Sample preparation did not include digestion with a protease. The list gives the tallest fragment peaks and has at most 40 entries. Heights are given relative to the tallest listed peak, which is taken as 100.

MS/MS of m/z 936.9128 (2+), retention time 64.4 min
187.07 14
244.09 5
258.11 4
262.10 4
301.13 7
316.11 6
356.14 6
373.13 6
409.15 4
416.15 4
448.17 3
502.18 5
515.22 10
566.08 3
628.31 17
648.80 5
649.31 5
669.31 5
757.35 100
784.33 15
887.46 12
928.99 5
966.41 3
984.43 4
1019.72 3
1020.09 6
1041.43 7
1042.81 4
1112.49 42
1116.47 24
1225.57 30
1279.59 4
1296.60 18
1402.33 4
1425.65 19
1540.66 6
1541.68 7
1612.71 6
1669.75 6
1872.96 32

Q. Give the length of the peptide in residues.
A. Its length is 17 residues.

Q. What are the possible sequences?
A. HYDVLEPEELAEDAGEG [confident, 99%]

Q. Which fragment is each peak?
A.
262.10	y3
448.17	y5
1116.47	y11
301.13	b2
416.15	b3
515.22	b4
628.31	b5
757.35	b6
1112.49	b9
1225.57	b10
1296.60	b11
648.80	b11(2+)
1425.65	b12
1540.66	b13
187.07	y2-H2O
244.09	y3-H2O
258.11	internal AGE
316.11	internal AED
356.14	internal EPE
373.13	internal EDAG
669.31	internal PEELAE

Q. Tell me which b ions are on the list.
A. b2, b3, b4, b5, b6, b9, b10, b11, b12 and b13.

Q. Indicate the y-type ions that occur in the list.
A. y3, y5 and y11.

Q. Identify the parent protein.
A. Poly [ADP-ribose] polymerase (PARP10, F1MRP9), residues 245 to 261.